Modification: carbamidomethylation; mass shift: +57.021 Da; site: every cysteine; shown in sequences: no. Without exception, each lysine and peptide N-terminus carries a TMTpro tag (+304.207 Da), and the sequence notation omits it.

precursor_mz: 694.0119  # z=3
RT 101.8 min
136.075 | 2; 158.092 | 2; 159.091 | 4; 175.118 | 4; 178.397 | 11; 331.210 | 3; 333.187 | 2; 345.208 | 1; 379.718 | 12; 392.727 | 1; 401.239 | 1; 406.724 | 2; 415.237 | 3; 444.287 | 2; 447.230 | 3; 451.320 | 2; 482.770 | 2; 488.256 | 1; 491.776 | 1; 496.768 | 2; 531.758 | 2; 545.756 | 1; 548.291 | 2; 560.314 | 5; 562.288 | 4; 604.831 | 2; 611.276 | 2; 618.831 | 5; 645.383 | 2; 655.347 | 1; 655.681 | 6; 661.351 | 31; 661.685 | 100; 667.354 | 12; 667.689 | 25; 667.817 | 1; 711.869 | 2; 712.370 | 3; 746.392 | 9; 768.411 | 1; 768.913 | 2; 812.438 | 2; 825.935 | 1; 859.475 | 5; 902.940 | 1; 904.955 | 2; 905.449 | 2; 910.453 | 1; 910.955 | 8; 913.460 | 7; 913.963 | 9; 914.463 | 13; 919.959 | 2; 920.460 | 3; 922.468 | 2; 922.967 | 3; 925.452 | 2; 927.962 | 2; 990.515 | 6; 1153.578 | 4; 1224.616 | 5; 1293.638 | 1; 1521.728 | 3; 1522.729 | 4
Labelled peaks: 136.075 (immonium Y); 158.092 (y1-NH3); 159.091 (immonium W); 175.118 (y1); 333.187 (y3); 345.208 (b3++); 379.718 (b4-H3PO4++); 415.237 (b5-H3PO4++); 447.230 (y4); 496.768 (b6-H3PO4++); 545.756 (b6++); 560.314 (y5); 562.288 (b7-H3PO4++); 611.276 (b7++); 618.831 (b8-H3PO4++); 661.351 (p-H3PO4+++); 667.817 (b8++); 711.869 (b9-H3PO4++); 712.370 (b9-H3PO4++ isotope); 746.392 (y6); 768.411 (b10-H3PO4++); 768.913 (b10-H3PO4++ isotope); 859.475 (y7); 990.515 (y8); 1153.578 (y9); 1224.616 (y10); 1293.638 (y11-H3PO4); 1521.728 (y13-H3PO4); 1522.729 (y13-H3PO4 isotope)
Hits:
#1 RPMS[Phospho]AYMLWLNASR | 99%
Mods: phosphorylation on S4 | Formula: C83[13C]7H144N23[15N]2O25PS2 | Monoisotopic mass: 2079.0120 Da | Explained intensity: 34% | Protein match: FACT complex subunit SSRP1 (SSRP1, Q08945) | Organism: Homo sapiens

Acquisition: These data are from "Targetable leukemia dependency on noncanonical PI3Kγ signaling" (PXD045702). Organism of origin: Homo sapiens. Digestion protease: trypsin. Instrument = Orbitrap Fusion Lumos; fragmentation = HCD.